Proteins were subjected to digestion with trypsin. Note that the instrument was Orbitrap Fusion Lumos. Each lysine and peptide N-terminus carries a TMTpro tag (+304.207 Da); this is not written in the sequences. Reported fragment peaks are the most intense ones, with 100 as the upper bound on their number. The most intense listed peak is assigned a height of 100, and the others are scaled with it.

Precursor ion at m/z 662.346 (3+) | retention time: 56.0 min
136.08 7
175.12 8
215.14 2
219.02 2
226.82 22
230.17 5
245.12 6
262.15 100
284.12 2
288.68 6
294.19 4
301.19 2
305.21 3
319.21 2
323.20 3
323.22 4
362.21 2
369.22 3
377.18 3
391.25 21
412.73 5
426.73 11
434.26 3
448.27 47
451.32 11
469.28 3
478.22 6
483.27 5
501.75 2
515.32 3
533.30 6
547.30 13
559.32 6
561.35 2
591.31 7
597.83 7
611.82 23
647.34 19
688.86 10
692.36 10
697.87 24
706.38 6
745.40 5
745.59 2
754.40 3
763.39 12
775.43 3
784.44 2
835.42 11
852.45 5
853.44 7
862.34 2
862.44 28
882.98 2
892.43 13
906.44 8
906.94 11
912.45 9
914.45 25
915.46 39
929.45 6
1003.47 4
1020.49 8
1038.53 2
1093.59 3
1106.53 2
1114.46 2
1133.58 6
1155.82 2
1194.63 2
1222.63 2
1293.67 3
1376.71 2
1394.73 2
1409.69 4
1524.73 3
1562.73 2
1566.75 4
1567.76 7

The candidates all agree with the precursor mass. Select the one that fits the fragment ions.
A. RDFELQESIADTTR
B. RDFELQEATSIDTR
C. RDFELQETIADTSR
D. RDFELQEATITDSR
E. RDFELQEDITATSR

D, RDFELQEATITDSR. Match counts for b and y ions: 16 for A, 22 for B, 20 for C, 27 for D and 18 for E.

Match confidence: near certain, 99%
Explained peaks: y1 175.12, int. TI 215.14, y2-NH3 245.12, y2 262.15, b2++ 288.68, tag ion 305.21, b3++ 362.21, y3 377.18, b4++ 426.73, y4 478.22, b5++ 483.27, y9-H2O++ 501.75, b6++ 547.30, b2-NH3 559.32, y5 591.31, b7++ 611.82, b8++ 647.34, b9-H2O++ 688.86, y6 692.36, b9++ 697.87, b3-NH3 706.38, b10++ 754.40, y7 763.39, b4-NH3 835.42, b4 852.45, b12-H2O++ 853.44, b12++ 862.44, y8 892.43, y9-NH3 1003.47, y9 1020.49, b6 1093.59, y10 1133.58, b7 1222.63, b8 1293.67, b9-H2O 1376.71, b9 1394.73, y12 1409.69, y13 1524.73